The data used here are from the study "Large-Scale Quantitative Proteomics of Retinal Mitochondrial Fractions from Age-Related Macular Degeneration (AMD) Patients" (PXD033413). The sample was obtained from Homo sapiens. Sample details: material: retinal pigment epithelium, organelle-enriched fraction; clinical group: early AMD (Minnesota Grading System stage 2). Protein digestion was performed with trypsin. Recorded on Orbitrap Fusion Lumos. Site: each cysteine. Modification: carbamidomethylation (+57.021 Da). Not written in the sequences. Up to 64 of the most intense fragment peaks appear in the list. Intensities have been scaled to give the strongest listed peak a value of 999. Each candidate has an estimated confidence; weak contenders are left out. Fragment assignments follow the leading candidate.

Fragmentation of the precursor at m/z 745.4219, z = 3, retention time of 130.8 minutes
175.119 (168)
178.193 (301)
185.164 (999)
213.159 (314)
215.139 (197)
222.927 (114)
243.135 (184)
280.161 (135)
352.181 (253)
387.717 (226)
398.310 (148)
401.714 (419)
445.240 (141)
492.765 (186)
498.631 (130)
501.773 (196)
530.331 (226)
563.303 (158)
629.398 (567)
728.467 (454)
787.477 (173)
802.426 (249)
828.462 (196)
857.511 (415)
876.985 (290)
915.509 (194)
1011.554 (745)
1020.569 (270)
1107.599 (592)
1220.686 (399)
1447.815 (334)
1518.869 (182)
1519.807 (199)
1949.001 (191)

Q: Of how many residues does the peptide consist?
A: It contains 20 residues.

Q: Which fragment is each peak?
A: 175.119 y1+; 530.331 y4+; 629.398 y5+; 728.467 y6+; 857.511 y7+; 1020.569 y8+; 1107.599 y9+; 1220.686 y10+; 1447.815 y12+; 1518.869 y13+; 828.462 y14++; 876.985 y15++; 1011.554 y18++; 213.159 b2+; 915.509 b9+; 185.164 a2+; 215.139 int EL-CO; 243.135 int EL

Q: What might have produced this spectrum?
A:
  LVPATPHAQVLSYEVVELLR | almost certain, 99%

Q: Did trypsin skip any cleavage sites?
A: No missed sites.

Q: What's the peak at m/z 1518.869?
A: The ion y13+ accounts for m/z 1518.869: the last 13 residues (AQVLSYEVVELLR), charge 1+.

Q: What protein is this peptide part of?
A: MAGUK p55 subfamily member 4 (MPP4, Q96JB8), residues 80 to 99.